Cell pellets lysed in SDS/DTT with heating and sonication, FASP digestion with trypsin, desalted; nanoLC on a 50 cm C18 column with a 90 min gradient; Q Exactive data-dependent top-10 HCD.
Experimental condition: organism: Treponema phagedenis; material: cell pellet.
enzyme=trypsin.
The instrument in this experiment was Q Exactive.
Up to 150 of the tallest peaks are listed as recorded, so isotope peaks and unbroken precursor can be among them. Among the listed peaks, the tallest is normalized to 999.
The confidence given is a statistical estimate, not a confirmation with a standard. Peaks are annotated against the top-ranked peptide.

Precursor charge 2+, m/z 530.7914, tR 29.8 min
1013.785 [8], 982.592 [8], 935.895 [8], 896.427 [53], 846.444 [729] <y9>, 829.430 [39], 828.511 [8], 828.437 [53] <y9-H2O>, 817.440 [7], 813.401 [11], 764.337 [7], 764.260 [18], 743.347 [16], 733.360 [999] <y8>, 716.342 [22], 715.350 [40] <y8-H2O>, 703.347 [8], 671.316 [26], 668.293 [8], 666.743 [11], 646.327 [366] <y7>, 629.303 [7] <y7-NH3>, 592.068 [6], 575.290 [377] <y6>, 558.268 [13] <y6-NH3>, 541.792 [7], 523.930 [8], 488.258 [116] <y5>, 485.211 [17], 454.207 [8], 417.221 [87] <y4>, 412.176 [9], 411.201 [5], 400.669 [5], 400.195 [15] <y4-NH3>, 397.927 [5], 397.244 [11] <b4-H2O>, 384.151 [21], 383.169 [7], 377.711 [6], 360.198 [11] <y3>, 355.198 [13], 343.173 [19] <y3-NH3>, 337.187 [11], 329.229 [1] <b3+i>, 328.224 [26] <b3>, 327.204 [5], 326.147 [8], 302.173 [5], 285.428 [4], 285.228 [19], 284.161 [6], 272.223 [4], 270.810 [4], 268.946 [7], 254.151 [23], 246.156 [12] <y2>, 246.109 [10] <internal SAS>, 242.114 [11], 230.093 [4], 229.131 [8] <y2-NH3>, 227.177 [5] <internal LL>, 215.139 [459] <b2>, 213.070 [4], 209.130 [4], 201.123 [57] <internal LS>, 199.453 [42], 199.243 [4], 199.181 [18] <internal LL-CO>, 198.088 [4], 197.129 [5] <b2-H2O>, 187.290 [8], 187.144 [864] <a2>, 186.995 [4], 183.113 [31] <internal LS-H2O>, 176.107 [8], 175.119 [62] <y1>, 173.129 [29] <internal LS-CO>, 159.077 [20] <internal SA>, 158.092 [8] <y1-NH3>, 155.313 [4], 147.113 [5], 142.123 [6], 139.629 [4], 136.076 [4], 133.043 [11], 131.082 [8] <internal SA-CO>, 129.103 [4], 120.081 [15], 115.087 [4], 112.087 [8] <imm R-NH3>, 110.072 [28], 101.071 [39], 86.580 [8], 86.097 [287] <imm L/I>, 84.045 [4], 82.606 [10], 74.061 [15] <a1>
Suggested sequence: TLLSASAGNAR (confidence 0.99)
Chemical formula: C43H77N15O16 | Theoretical neutral mass: 1059.5673 Da | Explained intensity: 87% | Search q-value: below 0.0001 | From protein: RNA-binding protein KhpA (khpA, A0A0B7GW64) | Protein positions: 58-68 | Measured neutral mass: 1059.568 Da | Order taken from the database: T1-L2